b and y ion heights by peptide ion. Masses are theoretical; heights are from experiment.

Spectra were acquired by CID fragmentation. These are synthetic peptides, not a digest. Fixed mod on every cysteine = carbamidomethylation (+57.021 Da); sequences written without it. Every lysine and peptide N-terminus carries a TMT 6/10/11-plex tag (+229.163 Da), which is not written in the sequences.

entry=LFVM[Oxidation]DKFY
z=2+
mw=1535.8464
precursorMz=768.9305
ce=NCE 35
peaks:
(329.150, 300) = y2, (343.254, 2900) = b1, (401.221, 200) = y4^2+, (474.739, 400) = y5^2+, (490.323, 2200) = b2,
(524.273, 100) = y6^2+, (589.391, 2100) = b3, (597.807, 400) = y7^2+, (604.859, 4600) = b6^2+, (678.393, 10000) = b7^2+,
(686.407, 10000) = y3, (801.434, 800) = y4, (851.453, 4800) = b5, (948.470, 1000) = y5, (1047.538, 1000) = y6,
(1194.607, 2100) = y7, (1208.711, 300) = b6
//

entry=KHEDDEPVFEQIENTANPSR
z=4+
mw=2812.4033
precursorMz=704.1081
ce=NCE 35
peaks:
(359.204, 3000) = y3, (404.880, 200) = b6^3+, (427.268, 200) = b3^2+, (437.231, 200) = b7^3+, (444.712, 100) = y8^2+,
(470.254, 200) = b8^3+, (473.247, 2500) = y4, (484.782, 300) = b4^2+, (501.254, 200) = y9^2+, (519.277, 300) = b9^3+,
(542.295, 900) = b5^2+, (544.284, 1899) = y5, (562.291, 1400) = b10^3+, (565.283, 100) = y10^2+, (604.977, 7402) = b11^3+,
(606.817, 700) = b6^2+, (629.805, 200) = y11^2+, (642.672, 1300) = b12^3+, (645.331, 600) = y6, (655.343, 600) = b7^2+,
(685.686, 1500) = b13^3+, (704.877, 100) = b8^2+, (723.700, 700) = b14^3+, (724.487, 1300) = b2, (743.001, 500) = y19^3+,
(757.383, 1899) = b15^3+, (759.374, 1300) = y7, (778.411, 1600) = b9^2+, (781.062, 2200) = b16^3+, (819.076, 10000) = b17^3+,
(842.933, 1400) = b10^2+, (851.427, 600) = b18^3+, (853.530, 100) = b3, (880.438, 200) = b19^3+, (888.417, 1300) = y8,
(906.962, 4399) = b11^2+, (963.504, 1400) = b12^2+, (1001.501, 200) = y9, (1028.025, 700) = b13^2+, (1085.047, 300) = b14^2+
//

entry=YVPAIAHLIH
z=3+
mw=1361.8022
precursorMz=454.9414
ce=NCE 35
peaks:
(156.077, 1801) = y1, (260.156, 2400) = y4^2+, (269.161, 1000) = y2, (352.216, 2100) = y6^2+, (382.245, 1600) = y3,
(387.735, 1200) = y7^2+, (393.234, 400) = b1, (436.261, 2700) = y8^2+, (491.290, 3999) = b7^2+, (492.302, 4900) = b2,
(519.304, 4600) = y4, (547.832, 7500) = b8^2+, (589.355, 100) = b3, (590.341, 6499) = y5, (604.374, 7002) = b9^2+,
(660.392, 10000) = b4, (703.425, 1300) = y6, (773.476, 2300) = b5, (774.462, 1400) = y7, (844.513, 1600) = b6,
(871.515, 100) = y8
//

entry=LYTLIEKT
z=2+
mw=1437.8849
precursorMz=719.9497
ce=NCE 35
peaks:
(343.254, 5088) = b1, (360.229, 351) = y4^2+, (416.771, 351) = y5^2+, (467.295, 351) = y6^2+, (477.323, 3508) = y2,
(506.318, 3333) = b2, (548.826, 1578) = y7^2+, (606.366, 7017) = y3, (607.365, 7368) = b3, (660.421, 10000) = b7^2+,
(832.534, 1404) = y5, (833.533, 3157) = b5, (933.582, 3157) = y6, (962.576, 2632) = b6, (1096.645, 4736) = y7
//

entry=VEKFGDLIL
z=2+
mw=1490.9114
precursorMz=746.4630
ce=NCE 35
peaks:
(329.239, 164) = b1, (458.281, 2131) = b2, (481.807, 328) = b4^2+, (517.826, 164) = y7^2+, (567.832, 10000) = b6^2+,
(582.347, 8032) = y8^2+, (624.374, 9180) = b7^2+, (677.387, 328) = y6, (680.916, 5576) = b8^2+, (1034.645, 492) = y7,
(1163.687, 328) = y8
//

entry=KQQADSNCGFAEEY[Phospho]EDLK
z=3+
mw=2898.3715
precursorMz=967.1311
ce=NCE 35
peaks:
(294.218, 100) = b1^2+, (358.247, 300) = b2^2+, (367.218, 200) = y4^2+, (376.276, 2400) = y1, (422.276, 800) = b3^2+,
(457.795, 500) = b4^2+, (488.733, 400) = y5^2+, (489.360, 5000) = y2, (515.308, 10000) = b5^2+, (558.824, 300) = b6^2+,
(587.428, 1100) = b1, (604.387, 1600) = y3, (615.846, 1700) = b7^2+, (617.776, 100) = y7^2+, (695.861, 1700) = b8^2+,
(715.487, 1300) = b2, (724.372, 2200) = b9^2+, (726.828, 400) = y9^2+, (733.429, 1801) = y4, (755.339, 400) = y10^2+,
(797.906, 7798) = b10^2+, (833.425, 7002) = b11^2+, (835.355, 600) = y11^2+, (843.545, 1200) = b3, (892.376, 600) = y12^2+,
(897.946, 6401) = b12^2+, (914.582, 2900) = b4, (935.892, 9199) = y13^2+, (976.459, 1200) = y5, (993.406, 200) = y14^2+,
(1028.924, 400) = y15^2+, (1029.609, 2500) = b5, (1083.982, 1500) = b14^2+, (1092.953, 200) = y16^2+, (1105.502, 1100) = y6,
(1116.641, 600) = b6, (1148.503, 1000) = b15^2+, (1156.983, 1000) = y17^2+, (1206.017, 6201) = b16^2+, (1230.684, 1000) = b7,
(1234.544, 200) = y7, (1262.559, 1899) = b17^2+, (1305.581, 2900) = y8, (1390.715, 500) = b8, (1447.736, 400) = b9,
(1452.650, 600) = y9, (1509.671, 1000) = y10, (1594.805, 200) = b10, (1665.842, 200) = b11, (1669.702, 100) = y11,
(1870.777, 1300) = y13
//